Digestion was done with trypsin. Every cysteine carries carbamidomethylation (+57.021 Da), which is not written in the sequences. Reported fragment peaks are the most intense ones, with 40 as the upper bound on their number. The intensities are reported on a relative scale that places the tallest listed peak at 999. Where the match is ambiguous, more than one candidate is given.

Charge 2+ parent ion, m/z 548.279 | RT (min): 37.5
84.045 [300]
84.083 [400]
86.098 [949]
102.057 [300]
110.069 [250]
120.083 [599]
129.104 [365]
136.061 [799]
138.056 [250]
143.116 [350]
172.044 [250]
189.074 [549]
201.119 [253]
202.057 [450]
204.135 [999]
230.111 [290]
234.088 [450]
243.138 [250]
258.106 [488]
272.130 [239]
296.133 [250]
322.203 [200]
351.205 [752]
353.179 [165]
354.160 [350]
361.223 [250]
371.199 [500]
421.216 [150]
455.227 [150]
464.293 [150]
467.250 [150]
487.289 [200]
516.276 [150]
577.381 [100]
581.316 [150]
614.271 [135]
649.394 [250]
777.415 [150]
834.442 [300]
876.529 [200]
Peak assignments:
mz,ion
204.135,y2
86.098,immonium L/I
351.205,y3
120.083,immonium F
371.199,int. QEL
234.088,a2
84.083,immonium K-17
129.104,y1-18
84.045,immonium E-18
102.057,immonium E
834.442,y7
353.179,int. QEL-18
464.293,y4
614.271,b5-18
577.381,y5
Interpretation: CTQELLFGK - 99%
PTMs: only the fixed ones | Calculated monoisotopic mass: 1094.5430 Da | Matched intensity: 48% | Bond coverage: 5 of 8 | Precursor neutral mass: 1094.543 Da